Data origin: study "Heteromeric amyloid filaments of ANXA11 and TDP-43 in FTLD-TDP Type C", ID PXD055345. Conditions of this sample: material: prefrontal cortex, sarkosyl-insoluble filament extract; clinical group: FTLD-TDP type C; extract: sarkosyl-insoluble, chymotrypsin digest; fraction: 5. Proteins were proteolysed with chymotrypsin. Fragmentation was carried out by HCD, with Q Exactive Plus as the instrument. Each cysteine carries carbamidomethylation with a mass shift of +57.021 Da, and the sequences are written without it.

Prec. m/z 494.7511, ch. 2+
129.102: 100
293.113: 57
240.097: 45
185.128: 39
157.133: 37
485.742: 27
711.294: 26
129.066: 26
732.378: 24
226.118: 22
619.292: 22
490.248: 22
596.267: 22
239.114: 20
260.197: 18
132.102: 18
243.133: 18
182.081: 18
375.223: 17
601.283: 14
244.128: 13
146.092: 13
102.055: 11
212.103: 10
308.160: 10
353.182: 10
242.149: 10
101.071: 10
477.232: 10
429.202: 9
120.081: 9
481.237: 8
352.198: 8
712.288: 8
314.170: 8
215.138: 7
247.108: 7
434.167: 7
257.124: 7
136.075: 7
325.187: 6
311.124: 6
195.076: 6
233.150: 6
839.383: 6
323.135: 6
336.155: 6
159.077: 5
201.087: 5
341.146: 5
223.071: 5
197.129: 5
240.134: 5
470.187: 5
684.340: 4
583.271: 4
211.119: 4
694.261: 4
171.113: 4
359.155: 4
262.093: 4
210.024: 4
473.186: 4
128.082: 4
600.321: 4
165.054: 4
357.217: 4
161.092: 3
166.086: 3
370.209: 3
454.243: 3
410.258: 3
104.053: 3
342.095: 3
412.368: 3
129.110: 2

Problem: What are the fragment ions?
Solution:
132.102  y1 +L
260.197  y2 +K
375.223  y3 +D
490.248  y4 +D
619.292  y5 +E
732.378  y6 +L
257.124  b2 +QQ
370.209  b3 +L
429.202  b7++
601.283  y5-H2O
239.114  b2-H2O
240.097  b2-NH3
352.198  b3-H2O
353.182  b3-NH3
481.237  b4-H2O
596.267  b5-H2O
711.294  b6-H2O
839.383  b7-H2O
101.071  a1
485.742  p-H2O++
359.155  internal-DDK
473.186  internal-LEDD
102.055  immonium E

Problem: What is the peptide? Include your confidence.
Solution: QQLEDDKL
How sure: secure, 99%

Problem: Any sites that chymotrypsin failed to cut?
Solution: Missed cleavage count: 1; located after L3.

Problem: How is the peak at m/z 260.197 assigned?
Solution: m/z: 260.197 | Ion: y2 | Description: the last 2 residues (KL), charge 1+

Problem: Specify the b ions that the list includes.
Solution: b2, b3 and b7.

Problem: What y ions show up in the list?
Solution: y1, y2, y3, y4, y5 and y6.